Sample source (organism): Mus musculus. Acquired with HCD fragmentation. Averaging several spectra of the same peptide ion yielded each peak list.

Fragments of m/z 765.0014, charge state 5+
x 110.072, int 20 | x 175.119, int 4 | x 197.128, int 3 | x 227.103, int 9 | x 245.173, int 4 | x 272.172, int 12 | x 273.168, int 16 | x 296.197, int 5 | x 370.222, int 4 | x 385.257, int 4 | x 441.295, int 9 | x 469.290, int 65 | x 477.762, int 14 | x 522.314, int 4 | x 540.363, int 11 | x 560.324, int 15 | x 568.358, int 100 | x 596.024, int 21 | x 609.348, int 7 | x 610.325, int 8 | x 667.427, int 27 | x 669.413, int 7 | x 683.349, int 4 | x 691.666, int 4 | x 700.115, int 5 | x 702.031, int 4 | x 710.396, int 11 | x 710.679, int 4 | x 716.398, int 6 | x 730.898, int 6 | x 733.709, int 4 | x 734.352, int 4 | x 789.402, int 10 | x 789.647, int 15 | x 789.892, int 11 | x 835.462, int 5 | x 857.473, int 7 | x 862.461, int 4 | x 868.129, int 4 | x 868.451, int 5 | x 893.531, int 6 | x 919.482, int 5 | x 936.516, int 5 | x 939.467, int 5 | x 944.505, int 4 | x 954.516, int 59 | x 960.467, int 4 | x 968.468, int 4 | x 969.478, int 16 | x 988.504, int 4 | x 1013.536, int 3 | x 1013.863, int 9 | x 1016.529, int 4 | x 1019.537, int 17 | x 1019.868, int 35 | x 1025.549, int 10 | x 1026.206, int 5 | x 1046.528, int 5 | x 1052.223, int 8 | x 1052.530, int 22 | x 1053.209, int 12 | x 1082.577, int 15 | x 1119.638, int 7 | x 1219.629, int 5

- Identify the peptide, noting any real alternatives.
  (+144.10)-GAPVVVPELGK(+144.10)PRQS(+79.97)PLTYEDHGAPFTSHLPR
How sure: very likely
Runners-up: none found

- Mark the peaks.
  Imm-H (110.072), y(1) (175.119), int PV (197.128), int PE (227.103), a(2) (245.173), y(2) (272.172), b(2) (273.168), int PVV (296.197), b(3) (370.222), y(3) (385.257), a(4) (441.295), b(4) (469.290), y(8)++ (477.762), y(4) (522.314), a(5) (540.363), b(5) (568.358), y(5) (609.348), y(11)++ (610.325), b(6) (667.427), int PELGK(+144.10) (669.413), int PFTSHL (683.349), y(6) (710.396), b(21)+++ (868.129), b(21)+++ 13C (868.451), b(8) (893.531), y(8) (954.516), y(17)-H2O++ (960.467), y(17)++ (969.478), y(9) (1025.549), y(10) (1082.577), y(11) (1219.629)

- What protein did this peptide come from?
  Nuclear receptor corepressor 2 (Ncor2, Q9WU42), residues 1495 to 1526.

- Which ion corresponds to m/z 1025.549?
  The peak at m/z 1025.549 belongs to y(9), i.e. the last 9 residues (APFTSHLPR), charge 1+.